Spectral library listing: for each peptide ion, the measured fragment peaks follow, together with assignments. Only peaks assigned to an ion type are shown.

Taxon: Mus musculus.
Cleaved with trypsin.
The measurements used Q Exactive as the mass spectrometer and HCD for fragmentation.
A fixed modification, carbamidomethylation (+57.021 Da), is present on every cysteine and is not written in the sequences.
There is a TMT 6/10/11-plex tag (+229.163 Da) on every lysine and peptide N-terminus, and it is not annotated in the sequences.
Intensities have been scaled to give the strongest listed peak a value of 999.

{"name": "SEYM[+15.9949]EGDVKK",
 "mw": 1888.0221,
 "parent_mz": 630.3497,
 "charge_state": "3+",
 "peak_mz": [1004.648,993.438,832.606,821.385,733.533,692.346,609.310,609.016,581.313,567.351,558.346,502.830,474.319,446.246,428.236,418.250,416.805,376.276,367.271,317.203,289.208,230.171,136.076],
 "int": [18,228,27,61,36,62,75,999,238,70,84,164,36,280,37,95,736,196,52,117,68,681,17],
 "annotation": ["y5","b7-64","y3","b5-64","y2","b4-64","b3","precursor-64^3","a3","y6^2","y6-18^2","y5^2","y4^2","b2","b2-18","a2","y3^2","y1","y2^2","b1","a1","intact tag","imm. Y"]}
Est. probability: 99%

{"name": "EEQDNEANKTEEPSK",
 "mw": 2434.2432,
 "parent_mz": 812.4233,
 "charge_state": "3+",
 "peak_mz": [974.426,938.450,929.941,919.497,874.432,873.930,853.463,852.961,845.386,818.441,806.749,806.416,758.885,731.412,731.343,689.403,616.314,560.362,488.257,463.307,460.260,376.276,359.213,331.220,230.171],
 "int": [61,147,49,119,200,168,191,147,73,46,114,63,47,49,357,208,52,981,223,112,58,299,288,179,999],
 "annotation": ["b6","b12^2","b12-17^2","y6","b11^2 isotope","b11^2","y11^2 isotope","y11^2","b5","y5","precursor-17^3","precursor-18^3","b9^2","y9^2","b4","y4","b3","y3","b2","y2","a2","y1","b1","a1","intact tag"]}
Est. probability: 99%